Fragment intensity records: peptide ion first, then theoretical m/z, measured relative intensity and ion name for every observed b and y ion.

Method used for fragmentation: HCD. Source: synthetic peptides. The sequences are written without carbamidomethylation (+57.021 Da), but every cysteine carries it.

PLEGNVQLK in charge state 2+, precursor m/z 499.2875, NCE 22
211.144 50 b2
340.187 12 b3
658.388 25 y6
787.431 100 y7
900.515 25 y8

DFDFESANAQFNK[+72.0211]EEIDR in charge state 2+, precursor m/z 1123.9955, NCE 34
175.119 100 y1
263.103 30 b2
290.146 11 y2
378.130 47 b3
532.273 18 y4
661.315 16 y5
661.323 16 y10²⁺
861.431 11 y6
975.474 20 y7
1122.543 35 y8
1250.601 28 y9
1321.638 27 y10
1435.681 19 y11
1506.718 9 y12
1593.750 24 y13
1722.793 11 y14

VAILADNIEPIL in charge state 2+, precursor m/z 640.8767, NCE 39
132.102 44 y1
171.113 76 b2
245.186 45 y2
284.197 100 b3
342.239 82 y3
397.281 26 b4
468.318 14 b5
583.345 20 b6
697.388 50 b7
810.472 27 b8
939.515 6 b9

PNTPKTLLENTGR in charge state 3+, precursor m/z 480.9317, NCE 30
175.119 16 y1
212.103 42 b2
232.140 10 y2
313.151 26 b3
333.188 19 y3
345.182 3 y6²⁺
376.719 5 b7²⁺
447.231 62 y4
516.296 14 y9²⁺
538.298 9 b5
564.822 60 y10²⁺
576.274 100 y5
615.346 37 y11²⁺
639.346 5 b6
672.367 37 y12²⁺
689.358 66 y6
752.430 9 b7
802.442 28 y7
903.489 38 y8
1031.584 4 y9
1128.637 9 y10

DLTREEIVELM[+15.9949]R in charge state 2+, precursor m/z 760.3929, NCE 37
175.119 100 y1
229.118 36 b2
330.166 9 b3
486.267 18 b4
702.879 18 y11²⁺
744.352 36 b6
857.436 36 b7
956.505 36 b8
1085.547 82 b9
1198.631 18 b10

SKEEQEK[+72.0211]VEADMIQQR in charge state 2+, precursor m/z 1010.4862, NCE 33
175.119 37 y1
216.134 15 b2
345.177 18 b3
474.219 17 b4
544.320 16 y4
675.361 55 y5
790.388 16 y6
861.425 26 y7
931.437 20 b7
990.467 94 y8
1089.536 100 y9
1289.652 41 y10
1418.694 13 y11
1546.753 20 y12
1675.796 21 y13

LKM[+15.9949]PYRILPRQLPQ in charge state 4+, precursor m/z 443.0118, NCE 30
147.076 13 y1
242.186 19 b2
244.129 25 y2
389.222 5 b3
403.223 2 b6²⁺
428.925 7 b10³⁺
459.765 3 b7²⁺
471.611 75 b11³⁺
509.306 100 b12³⁺
516.307 2 b8²⁺
541.657 2 b13³⁺
552.652 1 y13³⁺
690.909 2 y11²⁺
706.913 14 b11²⁺
763.455 5 b12²⁺

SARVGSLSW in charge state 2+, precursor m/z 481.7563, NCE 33
159.076 2 b2
205.097 100 y1
292.129 72 y2
315.178 10 b3
379.711 5 b8²⁺
414.246 4 b4
471.267 5 b5
558.299 28 b6
671.383 65 b7
758.416 87 b8
804.436 4 y7

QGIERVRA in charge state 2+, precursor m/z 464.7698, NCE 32
186.087 15 b2
246.156 18 y2
251.166 31 y4²⁺
299.171 9 b3
345.224 27 y3
400.741 12 y7²⁺
420.246 100 b7²⁺
428.214 5 b4
501.326 9 y4
584.315 8 b5
630.368 6 y5
683.383 8 b6

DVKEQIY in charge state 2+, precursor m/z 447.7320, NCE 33
182.081 100 y1
215.103 9 b2
295.165 5 y2
343.198 8 b3
423.224 1 y3
472.240 18 b4
600.299 50 b5
680.361 17 y5
713.383 8 b6

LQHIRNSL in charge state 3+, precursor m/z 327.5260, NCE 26
110.071 9 imm(H)
132.102 14 y1
190.108 2 b3²⁺
219.134 6 y2
242.150 10 b2
324.701 7 b5²⁺
370.214 19 y6²⁺
379.209 12 b3
381.722 20 b6²⁺
425.238 100 b7²⁺
434.243 9 y7²⁺
489.278 30 y4
602.362 35 y5
739.421 3 y6
762.437 2 b6

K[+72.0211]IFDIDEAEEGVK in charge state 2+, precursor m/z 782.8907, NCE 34
147.113 22 y1
246.181 3 y2
303.203 20 y3
314.207 41 b2
432.245 26 y4
461.276 12 b3
561.288 13 y5
576.303 15 b4
632.325 19 y6
761.368 23 y7
876.395 38 y8
989.479 26 y9
1104.505 31 y10
1251.574 100 y11
1364.658 11 y12

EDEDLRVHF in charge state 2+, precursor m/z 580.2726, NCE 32
166.086 100 y1
245.077 18 b2
303.145 15 y2
336.203 12 y5²⁺
497.733 18 b8²⁺
515.751 14 y8²⁺
671.399 26 y5
758.332 19 b6
786.426 13 y6
857.400 12 b7
915.468 15 y7
994.459 13 b8
1030.495 17 y8